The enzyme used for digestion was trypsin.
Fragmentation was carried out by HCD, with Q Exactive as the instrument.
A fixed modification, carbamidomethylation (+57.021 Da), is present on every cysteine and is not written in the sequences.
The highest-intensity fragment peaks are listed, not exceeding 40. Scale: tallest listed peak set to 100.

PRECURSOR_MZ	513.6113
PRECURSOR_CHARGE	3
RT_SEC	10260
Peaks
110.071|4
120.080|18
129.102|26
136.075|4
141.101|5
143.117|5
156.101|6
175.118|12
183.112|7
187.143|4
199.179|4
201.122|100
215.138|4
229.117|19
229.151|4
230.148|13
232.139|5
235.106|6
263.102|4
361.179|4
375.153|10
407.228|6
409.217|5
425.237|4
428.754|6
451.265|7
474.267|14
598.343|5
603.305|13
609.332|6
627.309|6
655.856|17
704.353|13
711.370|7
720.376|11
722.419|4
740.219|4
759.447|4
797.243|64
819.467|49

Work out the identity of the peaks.
120.080 imm F
175.118 y1
201.122 a2
229.117 b2
230.148 int TK
235.106 int SF
263.102 int DF
409.217 y3
474.267 int FTKP
598.343 y10^2
609.332 y5
655.856 y11^2
711.370 y12-H2O^2
720.376 y12^2
722.419 y6
819.467 y7

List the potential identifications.
VEDFTKPLSLSFR - almost certain

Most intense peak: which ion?
The signal at m/z 201.122 corresponds to a2, namely the first 2 residues (VE), charge 1+, minus CO.

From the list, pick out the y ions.
y1, y3, y5, y6, y7, y10, y11 and y12.

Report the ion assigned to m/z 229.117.
m/z 229.117: b2, the first 2 residues (VE), charge 1+.